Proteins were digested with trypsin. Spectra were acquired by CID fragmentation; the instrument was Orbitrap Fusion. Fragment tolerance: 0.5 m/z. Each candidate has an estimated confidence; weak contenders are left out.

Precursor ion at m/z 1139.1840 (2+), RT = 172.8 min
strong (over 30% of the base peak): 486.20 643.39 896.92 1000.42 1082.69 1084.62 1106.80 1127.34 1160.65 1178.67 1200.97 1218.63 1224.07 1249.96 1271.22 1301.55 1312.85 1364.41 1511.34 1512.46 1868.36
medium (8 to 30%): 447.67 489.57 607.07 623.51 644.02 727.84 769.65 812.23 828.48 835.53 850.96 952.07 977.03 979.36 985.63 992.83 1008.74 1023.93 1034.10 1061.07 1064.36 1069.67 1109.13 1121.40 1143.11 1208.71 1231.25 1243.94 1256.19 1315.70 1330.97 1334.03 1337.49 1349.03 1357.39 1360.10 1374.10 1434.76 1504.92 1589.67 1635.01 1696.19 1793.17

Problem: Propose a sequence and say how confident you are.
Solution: {"[+229.1629]-QQPPLGPSSSLLSLPGLK[+229.1629]": "99%"}

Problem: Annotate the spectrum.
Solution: y16++ at 896.92, b2 at 486.20, y4 at 643.39, b9 at 1121.40, b14 at 1635.01, b10 at 1208.71, y10 at 1243.94, b12 at 1434.76, y8 at 1069.67, y11 at 1330.97

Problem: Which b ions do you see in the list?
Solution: b2, b9, b10, b12 and b14.

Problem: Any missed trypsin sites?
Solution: Missed sites: 0.

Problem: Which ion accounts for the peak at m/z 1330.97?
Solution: m/z 1330.97 = y11; the last 11 residues (SSSLLSLPGLK), charge 1+.